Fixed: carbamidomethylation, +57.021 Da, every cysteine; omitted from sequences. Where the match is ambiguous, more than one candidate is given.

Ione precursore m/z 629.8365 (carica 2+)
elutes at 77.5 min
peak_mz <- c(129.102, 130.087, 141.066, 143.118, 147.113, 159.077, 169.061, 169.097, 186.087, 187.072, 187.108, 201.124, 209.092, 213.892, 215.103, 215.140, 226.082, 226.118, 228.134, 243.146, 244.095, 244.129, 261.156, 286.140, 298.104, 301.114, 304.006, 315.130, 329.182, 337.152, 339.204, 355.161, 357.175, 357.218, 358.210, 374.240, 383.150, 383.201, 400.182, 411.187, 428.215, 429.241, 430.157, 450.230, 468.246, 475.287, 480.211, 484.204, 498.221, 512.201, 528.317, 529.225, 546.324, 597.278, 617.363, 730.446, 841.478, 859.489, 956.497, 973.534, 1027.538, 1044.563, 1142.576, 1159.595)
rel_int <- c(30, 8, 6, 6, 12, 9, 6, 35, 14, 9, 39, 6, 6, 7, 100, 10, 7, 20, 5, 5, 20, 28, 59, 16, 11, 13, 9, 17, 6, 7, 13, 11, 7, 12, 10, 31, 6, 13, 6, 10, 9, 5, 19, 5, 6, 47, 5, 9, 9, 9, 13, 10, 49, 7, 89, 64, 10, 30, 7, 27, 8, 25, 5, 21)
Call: VDANELAATLNK, 99%
Modified residues: none | Elemental formula: C53H91N15O20 | Mass error: +1.6 ppm | Share of listed intensity explained: 79% | Cleavages seen: 11 of 11 | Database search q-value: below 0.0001 | Measured neutral mass: 1257.658 Da
Assignments:
  147.11 y1
  261.16 y2
  374.24 y3
  475.29 y4
  546.32 y5
  617.36 y6
  730.45 y7
  859.49 y8
  973.53 y9
  1044.56 y10
  1159.60 y11
  215.10 b2
  286.14 b3
  400.18 b4
  529.23 b5
  129.10 y1-H2O
  130.09 y1-NH3
  243.15 y2-H2O
  244.13 y2-NH3
  528.32 y5-H2O
  841.48 y8-H2O
  956.50 y9-NH3
  1027.54 y10-NH3
  1142.58 y11-NH3
  512.20 b5-NH3
  187.11 a2
  159.08 internal DA-CO
  186.09 internal AN
  187.07 internal DA
  215.14 internal TL
  226.08 internal NE-H2O
  228.13 internal LN
  244.10 internal NE
  301.11 internal DAN
  315.13 internal ANE
  329.18 internal TLN
  357.18 internal NEL
  428.22 internal ANEL
  430.16 internal DANE

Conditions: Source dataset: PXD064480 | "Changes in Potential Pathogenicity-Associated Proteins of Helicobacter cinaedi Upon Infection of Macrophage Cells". Source organism: Helicobacter cinaedi CCUG 18818 = ATCC BAA-847. Sample details: strain: ATCC BAA-847. enzyme=trypsin. Instrument for these spectra: Q Exactive HF.